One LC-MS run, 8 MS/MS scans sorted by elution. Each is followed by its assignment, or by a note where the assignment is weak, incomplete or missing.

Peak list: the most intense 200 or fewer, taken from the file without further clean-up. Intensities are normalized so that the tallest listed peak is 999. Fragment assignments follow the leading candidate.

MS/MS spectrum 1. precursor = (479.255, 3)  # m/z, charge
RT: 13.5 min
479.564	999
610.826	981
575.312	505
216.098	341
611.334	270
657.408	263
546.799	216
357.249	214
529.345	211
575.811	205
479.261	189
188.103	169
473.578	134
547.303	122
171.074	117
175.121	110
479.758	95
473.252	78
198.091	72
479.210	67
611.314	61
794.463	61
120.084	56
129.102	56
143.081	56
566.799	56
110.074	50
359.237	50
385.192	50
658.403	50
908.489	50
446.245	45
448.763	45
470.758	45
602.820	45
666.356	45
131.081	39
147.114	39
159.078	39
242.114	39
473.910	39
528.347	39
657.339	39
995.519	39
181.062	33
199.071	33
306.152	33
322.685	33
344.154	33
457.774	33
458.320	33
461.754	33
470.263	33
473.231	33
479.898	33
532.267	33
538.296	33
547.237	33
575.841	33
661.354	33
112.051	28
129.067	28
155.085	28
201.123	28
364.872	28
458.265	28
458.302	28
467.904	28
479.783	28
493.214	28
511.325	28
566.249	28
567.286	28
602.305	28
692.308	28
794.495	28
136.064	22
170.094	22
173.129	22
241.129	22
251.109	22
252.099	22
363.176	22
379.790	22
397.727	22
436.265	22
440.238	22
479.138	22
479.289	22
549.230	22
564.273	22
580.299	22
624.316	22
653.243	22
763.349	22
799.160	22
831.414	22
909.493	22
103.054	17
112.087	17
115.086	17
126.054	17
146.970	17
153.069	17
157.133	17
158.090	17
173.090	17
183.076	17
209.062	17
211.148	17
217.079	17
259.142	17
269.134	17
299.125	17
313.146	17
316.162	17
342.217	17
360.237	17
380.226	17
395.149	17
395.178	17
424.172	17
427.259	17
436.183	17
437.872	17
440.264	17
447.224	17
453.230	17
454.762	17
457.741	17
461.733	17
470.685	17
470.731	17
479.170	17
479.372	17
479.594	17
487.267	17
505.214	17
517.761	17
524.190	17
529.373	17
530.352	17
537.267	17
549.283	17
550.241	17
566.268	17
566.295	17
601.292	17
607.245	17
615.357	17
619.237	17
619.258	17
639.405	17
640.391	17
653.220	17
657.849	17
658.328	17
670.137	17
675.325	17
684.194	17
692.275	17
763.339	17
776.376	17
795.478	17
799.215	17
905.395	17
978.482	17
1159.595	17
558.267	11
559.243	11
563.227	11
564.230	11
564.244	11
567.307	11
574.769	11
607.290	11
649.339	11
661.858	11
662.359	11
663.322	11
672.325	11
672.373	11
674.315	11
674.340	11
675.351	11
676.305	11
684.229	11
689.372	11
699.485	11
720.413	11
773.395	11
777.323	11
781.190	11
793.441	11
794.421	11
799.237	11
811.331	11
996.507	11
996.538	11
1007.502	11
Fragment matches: {"175.121": "y1+", "359.237": "y3+", "458.302": "y4+", "529.345": "y5+", "657.408": "y6+", "794.463": "y7+", "397.727": "y7++", "908.489": "y8+", "454.762": "y8++", "995.519": "y9+", "546.799": "y10++", "575.312": "y11++", "610.826": "y12++", "661.354": "y13++", "216.098": "b2+", "344.154": "b4+", "574.769": "b12++", "158.090": "y1-NH3+", "342.217": "y3-NH3+", "446.245": "y8-NH3++", "538.296": "y10-NH3++", "566.295": "y11-H2O++", "566.799": "y11-NH3++", "602.305": "y12-NH3++", "198.091": "b2-H2O+", "199.071": "b2-NH3+", "566.268": "b12-NH3++", "188.103": "a2+", "259.142": "a3+", "316.162": "a4+", "473.252": "precursor-H2O+++", "473.578": "precursor-NH3+++", "129.067": "internal AG", "173.090": "internal TA", "242.114": "internal GPS", "110.074": "immonium H", "112.087": "immonium R-NH3", "360.237": "y3+ 13C", "473.910": "precursor-NH3+++ 13C", "530.352": "y5+ 13C", "547.303": "y10++ 13C", "575.811": "y11++ 13C", "661.858": "y13++ 13C", "662.359": "y13++ 13C2", "909.493": "y8+ 13C"}
Best hit: NTAGPSNHQAVALR
Chance of being right: 0.99

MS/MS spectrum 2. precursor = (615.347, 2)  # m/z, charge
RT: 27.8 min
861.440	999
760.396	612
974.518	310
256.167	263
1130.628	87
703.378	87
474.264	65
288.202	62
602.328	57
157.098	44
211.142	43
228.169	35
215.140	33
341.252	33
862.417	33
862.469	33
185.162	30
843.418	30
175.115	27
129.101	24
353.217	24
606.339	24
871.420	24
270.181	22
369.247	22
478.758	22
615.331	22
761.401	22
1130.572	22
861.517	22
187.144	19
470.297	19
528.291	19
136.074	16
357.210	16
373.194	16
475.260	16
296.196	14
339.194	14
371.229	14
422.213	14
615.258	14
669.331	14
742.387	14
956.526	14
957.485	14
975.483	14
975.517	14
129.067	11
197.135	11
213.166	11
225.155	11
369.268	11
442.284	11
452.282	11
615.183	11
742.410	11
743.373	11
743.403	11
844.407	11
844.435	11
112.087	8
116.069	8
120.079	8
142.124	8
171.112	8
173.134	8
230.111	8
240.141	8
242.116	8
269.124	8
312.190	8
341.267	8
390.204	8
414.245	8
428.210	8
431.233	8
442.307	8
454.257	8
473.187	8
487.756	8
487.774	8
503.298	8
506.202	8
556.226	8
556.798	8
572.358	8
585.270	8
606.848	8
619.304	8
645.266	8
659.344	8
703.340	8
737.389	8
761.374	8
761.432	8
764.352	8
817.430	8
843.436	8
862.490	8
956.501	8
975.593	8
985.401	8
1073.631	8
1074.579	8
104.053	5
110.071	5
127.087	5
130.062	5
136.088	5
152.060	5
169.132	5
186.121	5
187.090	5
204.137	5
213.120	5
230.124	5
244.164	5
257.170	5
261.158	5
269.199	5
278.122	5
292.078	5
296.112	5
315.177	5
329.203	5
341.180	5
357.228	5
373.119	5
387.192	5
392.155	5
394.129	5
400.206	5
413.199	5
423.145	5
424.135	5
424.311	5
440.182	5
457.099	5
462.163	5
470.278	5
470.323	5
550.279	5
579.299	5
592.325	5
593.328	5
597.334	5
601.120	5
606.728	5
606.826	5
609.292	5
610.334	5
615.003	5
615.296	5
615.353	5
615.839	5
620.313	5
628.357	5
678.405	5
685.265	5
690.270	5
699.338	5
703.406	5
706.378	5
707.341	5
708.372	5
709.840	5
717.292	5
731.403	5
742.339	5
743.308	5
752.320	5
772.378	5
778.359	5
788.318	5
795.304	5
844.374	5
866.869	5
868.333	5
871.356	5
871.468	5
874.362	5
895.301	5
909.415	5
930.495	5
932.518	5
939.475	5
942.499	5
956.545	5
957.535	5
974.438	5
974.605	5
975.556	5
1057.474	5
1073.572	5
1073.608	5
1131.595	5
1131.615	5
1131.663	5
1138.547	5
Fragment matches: {"288.202": "y2+", "474.264": "y4+", "602.328": "y5+", "703.378": "y6+", "760.396": "y7+", "861.440": "y8+", "431.233": "y8++", "974.518": "y9+", "487.774": "y9++", "1073.608": "y10+", "1130.628": "y11+", "157.098": "b2+", "256.167": "b3+", "369.247": "b4+", "470.297": "b5+", "628.357": "b7+", "942.499": "b10+", "742.387": "y7-H2O+", "743.373": "y7-NH3+", "843.418": "y8-H2O+", "844.407": "y8-NH3+", "422.213": "y8-H2O++", "956.526": "y9-H2O+", "957.485": "y9-NH3+", "478.758": "y9-H2O++", "528.291": "y10-H2O++", "556.798": "y11-H2O++", "452.282": "b5-H2O+", "129.101": "a2+", "228.169": "a3+", "341.252": "a4+", "606.339": "precursor-H2O++", "606.826": "precursor-NH3++", "187.144": "internal LT-CO", "215.140": "internal LT", "270.181": "internal GVL", "371.229": "internal GVLT", "112.087": "immonium R-NH3", "257.170": "b3+ 13C", "761.401": "y7+ 13C", "957.535": "y9-H2O+ 13C", "975.517": "y9+ 13C"}
Best hit: VGVLTGTQGEIR
Chance of being right: 0.99

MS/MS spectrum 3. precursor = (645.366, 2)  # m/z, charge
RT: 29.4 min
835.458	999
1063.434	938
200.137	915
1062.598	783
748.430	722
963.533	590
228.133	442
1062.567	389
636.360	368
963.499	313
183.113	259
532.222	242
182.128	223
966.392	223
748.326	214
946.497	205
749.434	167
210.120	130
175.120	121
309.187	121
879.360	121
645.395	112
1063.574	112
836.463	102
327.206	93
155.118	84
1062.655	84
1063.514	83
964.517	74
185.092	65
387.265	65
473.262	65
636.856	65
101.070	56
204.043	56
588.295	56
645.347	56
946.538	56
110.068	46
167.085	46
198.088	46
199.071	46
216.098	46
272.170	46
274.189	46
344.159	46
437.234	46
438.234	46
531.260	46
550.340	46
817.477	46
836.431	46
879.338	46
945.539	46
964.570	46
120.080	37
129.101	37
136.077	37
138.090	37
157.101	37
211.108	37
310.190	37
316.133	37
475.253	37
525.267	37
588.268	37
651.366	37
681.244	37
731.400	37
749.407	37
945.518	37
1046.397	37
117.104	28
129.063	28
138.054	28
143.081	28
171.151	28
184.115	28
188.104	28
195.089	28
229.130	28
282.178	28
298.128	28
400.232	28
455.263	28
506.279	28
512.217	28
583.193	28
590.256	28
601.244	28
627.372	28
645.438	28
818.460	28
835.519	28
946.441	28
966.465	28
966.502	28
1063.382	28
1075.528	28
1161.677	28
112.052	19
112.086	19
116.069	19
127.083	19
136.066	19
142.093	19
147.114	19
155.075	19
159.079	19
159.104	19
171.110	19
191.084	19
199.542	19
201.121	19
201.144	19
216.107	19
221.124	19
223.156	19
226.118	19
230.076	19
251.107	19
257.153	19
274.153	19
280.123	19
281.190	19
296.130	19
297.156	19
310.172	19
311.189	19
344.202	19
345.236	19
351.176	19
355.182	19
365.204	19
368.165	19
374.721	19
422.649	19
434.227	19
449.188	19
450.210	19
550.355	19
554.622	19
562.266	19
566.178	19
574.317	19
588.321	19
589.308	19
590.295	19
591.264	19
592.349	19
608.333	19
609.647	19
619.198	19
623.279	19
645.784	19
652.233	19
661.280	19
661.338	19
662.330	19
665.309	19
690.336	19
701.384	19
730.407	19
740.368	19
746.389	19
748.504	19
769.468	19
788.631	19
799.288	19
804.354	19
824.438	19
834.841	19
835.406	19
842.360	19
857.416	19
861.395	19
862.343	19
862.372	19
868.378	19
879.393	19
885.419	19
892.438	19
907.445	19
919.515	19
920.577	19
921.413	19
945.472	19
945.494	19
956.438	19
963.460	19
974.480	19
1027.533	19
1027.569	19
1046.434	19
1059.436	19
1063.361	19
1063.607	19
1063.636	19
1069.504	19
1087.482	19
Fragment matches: {"175.120": "y1+", "274.189": "y2+", "387.265": "y3+", "550.340": "y4+", "748.430": "y6+", "374.721": "y6++", "835.458": "y7+", "963.533": "y8+", "1062.598": "y9+", "1161.677": "y10+", "228.133": "b2+", "327.206": "b3+", "455.263": "b4+", "731.400": "y6-NH3+", "817.477": "y7-H2O+", "818.460": "y7-NH3+", "945.518": "y8-H2O+", "946.497": "y8-NH3+", "473.262": "y8-H2O++", "210.120": "b2-H2O+", "211.108": "b2-NH3+", "309.187": "b3-H2O+", "310.172": "b3-NH3+", "438.234": "b4-NH3+", "525.267": "b5-NH3+", "101.070": "a1+", "200.137": "a2+", "636.360": "precursor-H2O++", "185.092": "internal SP", "188.104": "internal QS-CO", "198.088": "internal QS-H2O", "216.098": "internal QS", "112.086": "immonium R-NH3", "136.077": "immonium Y", "310.190": "b3-H2O+ 13C", "749.434": "y6+ 13C", "836.463": "y7+ 13C"}
Best hit: QVVQSPTYIVR
Chance of being right: 0.99

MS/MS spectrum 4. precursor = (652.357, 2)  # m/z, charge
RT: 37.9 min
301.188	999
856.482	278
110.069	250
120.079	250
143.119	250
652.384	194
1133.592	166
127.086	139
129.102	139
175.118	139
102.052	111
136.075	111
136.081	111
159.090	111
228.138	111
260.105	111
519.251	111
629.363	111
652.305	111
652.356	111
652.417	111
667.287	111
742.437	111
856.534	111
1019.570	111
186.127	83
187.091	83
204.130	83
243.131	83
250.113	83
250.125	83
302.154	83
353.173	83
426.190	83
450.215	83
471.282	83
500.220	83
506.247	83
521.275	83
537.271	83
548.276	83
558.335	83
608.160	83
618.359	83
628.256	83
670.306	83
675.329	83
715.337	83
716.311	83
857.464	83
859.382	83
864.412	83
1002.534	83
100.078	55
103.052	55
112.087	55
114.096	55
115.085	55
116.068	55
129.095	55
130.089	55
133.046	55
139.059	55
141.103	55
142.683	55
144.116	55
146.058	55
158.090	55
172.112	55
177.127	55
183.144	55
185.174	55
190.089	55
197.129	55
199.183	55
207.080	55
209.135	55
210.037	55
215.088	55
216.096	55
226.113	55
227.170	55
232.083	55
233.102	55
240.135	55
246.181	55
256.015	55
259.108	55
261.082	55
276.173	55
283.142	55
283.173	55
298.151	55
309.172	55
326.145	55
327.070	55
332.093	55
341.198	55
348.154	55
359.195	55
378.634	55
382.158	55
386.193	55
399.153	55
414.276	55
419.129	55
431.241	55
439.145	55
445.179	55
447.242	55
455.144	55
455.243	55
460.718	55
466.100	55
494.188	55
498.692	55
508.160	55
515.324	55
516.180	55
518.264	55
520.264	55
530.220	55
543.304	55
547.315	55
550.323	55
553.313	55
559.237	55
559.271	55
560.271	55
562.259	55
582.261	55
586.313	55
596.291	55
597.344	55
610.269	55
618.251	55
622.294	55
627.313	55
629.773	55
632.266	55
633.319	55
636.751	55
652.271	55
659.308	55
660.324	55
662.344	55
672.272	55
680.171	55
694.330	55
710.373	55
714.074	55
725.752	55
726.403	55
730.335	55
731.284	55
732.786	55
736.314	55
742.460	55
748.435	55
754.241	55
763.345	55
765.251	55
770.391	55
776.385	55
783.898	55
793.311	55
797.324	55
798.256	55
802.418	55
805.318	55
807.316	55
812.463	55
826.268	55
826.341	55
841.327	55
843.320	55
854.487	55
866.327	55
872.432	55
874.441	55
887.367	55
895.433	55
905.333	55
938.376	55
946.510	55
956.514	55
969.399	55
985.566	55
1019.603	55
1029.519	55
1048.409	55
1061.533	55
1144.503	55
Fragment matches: {"301.188": "y3+", "414.276": "y4+", "558.335": "y6+", "629.363": "y7+", "742.437": "y8+", "856.482": "y9+", "1019.570": "y10+", "1133.592": "y11+", "562.259": "b5+", "129.102": "y1-H2O+", "130.089": "y1-NH3+", "1002.534": "y10-NH3+", "872.432": "b9-H2O+", "143.119": "a2+", "652.356": "precursor++", "136.075": "immonium Y"}
Best hit: GINYNLASGLPGK
Chance of being right: 0.98

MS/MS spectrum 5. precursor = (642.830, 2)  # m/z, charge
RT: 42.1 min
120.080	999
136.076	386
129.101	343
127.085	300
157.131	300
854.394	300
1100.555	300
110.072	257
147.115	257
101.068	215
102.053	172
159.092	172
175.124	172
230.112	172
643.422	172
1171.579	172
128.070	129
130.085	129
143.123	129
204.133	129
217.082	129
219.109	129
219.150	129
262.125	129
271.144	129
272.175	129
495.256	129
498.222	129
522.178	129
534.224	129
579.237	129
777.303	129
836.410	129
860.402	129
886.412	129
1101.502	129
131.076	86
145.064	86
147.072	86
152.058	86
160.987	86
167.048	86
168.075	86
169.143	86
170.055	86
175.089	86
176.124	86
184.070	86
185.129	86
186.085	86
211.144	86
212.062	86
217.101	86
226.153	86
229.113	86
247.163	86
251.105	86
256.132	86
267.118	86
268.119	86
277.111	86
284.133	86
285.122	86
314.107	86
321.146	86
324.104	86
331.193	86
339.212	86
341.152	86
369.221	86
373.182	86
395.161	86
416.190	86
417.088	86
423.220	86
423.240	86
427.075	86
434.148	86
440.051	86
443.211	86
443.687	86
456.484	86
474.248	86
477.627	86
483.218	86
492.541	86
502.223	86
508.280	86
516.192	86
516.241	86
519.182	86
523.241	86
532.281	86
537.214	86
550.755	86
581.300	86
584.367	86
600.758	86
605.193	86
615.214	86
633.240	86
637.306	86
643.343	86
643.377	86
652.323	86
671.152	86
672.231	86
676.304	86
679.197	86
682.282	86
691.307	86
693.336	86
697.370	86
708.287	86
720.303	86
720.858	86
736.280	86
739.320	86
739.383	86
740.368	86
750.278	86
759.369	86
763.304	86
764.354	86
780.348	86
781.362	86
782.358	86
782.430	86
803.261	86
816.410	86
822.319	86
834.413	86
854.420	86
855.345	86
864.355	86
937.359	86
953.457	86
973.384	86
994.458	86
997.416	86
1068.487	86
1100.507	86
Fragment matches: {"147.115": "y1+", "423.220": "y3+", "581.300": "y5+", "652.323": "y6+", "739.383": "y7+", "854.394": "y8+", "953.457": "y9+", "1100.555": "y10+", "1171.579": "y11+", "185.129": "b2+", "130.085": "y1-NH3+", "157.131": "a2+", "120.080": "immonium F"}
Best hit: IAFVDSASAFEK
Chance of being right: 0.99

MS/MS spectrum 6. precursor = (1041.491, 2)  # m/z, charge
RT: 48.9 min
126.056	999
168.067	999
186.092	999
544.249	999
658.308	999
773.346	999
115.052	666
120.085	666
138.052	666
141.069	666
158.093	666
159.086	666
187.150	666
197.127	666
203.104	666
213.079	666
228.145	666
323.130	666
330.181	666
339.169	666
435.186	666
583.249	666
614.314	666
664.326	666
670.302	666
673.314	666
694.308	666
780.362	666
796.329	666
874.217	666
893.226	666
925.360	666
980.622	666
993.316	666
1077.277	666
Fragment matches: {"658.308": "y5+", "773.346": "y6+", "673.314": "b7+", "158.093": "a2+"}
Best hit: NAGTTLDSTSTIFDNAYYK
Chance of being right: 0.60
Also possible: something else (0.40)

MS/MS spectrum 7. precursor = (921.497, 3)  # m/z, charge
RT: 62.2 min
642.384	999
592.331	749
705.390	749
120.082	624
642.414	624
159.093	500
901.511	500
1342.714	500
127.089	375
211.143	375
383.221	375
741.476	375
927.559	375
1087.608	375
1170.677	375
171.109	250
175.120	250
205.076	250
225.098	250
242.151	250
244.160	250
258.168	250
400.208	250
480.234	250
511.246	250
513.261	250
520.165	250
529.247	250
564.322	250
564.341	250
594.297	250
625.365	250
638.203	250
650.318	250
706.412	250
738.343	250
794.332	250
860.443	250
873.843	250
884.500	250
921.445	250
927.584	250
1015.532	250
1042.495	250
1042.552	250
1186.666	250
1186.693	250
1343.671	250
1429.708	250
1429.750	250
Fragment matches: {"175.120": "y1+", "642.384": "y6+", "741.476": "y7+", "927.559": "y9+", "1342.714": "y13+", "1429.708": "y14+", "592.331": "b5+", "901.511": "b8+", "1087.608": "b9+", "1186.666": "b10+", "625.365": "y6-NH3+", "884.500": "b8-NH3+", "564.322": "a5+", "120.082": "immonium F", "159.093": "immonium W"}
Best hit: IVQNHIPVWVFSGDQDSVVPLLGSR
Chance of being right: 0.90

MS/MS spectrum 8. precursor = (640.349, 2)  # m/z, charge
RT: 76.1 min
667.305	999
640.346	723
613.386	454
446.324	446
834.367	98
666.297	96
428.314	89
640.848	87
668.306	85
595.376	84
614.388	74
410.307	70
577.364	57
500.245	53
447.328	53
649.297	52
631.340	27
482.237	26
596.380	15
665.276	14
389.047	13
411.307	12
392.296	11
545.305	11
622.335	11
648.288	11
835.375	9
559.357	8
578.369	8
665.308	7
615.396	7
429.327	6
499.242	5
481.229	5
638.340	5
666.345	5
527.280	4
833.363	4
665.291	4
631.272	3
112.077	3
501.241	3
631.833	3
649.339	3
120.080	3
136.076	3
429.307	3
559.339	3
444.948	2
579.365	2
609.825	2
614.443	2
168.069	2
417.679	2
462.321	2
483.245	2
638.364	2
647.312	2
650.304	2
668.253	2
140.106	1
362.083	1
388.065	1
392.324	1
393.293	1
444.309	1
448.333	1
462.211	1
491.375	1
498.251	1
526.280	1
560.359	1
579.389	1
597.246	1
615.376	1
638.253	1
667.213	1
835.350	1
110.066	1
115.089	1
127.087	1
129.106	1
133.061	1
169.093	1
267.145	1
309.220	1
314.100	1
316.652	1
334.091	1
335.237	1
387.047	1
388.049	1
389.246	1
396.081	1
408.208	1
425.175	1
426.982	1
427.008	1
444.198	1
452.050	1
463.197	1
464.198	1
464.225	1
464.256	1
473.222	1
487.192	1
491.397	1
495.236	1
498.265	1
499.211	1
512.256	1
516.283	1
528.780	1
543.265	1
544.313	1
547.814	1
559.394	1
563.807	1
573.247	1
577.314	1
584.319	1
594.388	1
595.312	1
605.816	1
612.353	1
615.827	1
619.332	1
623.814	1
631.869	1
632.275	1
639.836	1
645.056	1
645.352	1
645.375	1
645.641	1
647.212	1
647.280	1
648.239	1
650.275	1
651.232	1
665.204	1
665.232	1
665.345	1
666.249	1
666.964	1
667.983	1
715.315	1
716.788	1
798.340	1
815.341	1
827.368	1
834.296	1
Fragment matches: no ion series assigned
Best hit: no peptide assigned

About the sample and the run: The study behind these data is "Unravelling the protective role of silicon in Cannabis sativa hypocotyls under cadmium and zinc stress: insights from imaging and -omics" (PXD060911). Taxonomy: Cannabis sativa. The study asks how cadmium and zinc stress affect bast fibre formation in young hemp hypocotyls, and whether silicon protects against them. Plants were grown as control, silicon alone, cadmium, cadmium plus silicon, zinc, and zinc plus silicon, with 4 biological replicates each. Hypocotyl cell wall proteins were extracted in fractions and analysed by proteomics alongside microscopy. Sample details: material: hypocotyl; treatment: cadmium + silicon. Protease for the digest: trypsin. MS instrument: TripleTOF 6600 | fragmentation: CID.